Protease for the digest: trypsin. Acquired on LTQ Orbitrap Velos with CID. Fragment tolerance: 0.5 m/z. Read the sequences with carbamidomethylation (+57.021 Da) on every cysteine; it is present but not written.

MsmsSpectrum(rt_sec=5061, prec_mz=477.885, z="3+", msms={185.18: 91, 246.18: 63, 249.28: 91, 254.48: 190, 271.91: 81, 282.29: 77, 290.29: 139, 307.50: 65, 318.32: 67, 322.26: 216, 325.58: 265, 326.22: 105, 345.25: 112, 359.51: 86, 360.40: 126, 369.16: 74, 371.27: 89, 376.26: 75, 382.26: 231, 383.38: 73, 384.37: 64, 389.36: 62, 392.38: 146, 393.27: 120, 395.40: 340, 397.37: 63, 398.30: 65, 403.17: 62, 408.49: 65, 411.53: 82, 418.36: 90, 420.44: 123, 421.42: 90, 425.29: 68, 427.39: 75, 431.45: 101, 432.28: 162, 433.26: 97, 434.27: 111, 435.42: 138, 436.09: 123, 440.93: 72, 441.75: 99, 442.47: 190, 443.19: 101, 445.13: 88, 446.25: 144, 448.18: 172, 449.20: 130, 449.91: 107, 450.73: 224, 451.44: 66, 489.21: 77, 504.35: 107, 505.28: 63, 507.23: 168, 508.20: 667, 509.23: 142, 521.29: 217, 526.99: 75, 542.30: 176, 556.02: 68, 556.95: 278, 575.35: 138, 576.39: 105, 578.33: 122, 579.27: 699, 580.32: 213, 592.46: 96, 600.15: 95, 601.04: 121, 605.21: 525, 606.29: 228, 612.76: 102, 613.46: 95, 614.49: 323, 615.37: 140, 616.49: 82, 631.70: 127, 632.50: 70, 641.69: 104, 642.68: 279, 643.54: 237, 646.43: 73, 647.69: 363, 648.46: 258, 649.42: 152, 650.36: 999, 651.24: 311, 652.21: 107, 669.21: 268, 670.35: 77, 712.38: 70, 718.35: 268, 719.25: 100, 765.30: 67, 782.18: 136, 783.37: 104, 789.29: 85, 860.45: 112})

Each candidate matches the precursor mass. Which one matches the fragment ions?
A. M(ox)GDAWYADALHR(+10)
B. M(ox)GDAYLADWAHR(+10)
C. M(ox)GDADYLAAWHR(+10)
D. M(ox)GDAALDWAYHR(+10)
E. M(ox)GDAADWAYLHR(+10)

Answer: C
Matched b and y fragment ions: 7 for A, 11 for B, 15 for C, 9 for D and 8 for E.

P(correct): 99%
Fragment assignments: y5 (650.36), y4 (579.27), y3 (508.20), y10++ (614.49), y5 M+1 (651.24), y9++ (556.95), b6 (669.21), y6++ (382.26), y8++ (521.29), y2 (322.26), y4 M+1 (580.32), y3 M+1 (509.23), y1 (185.18), b6 M+1 (670.35), b8++ (427.39)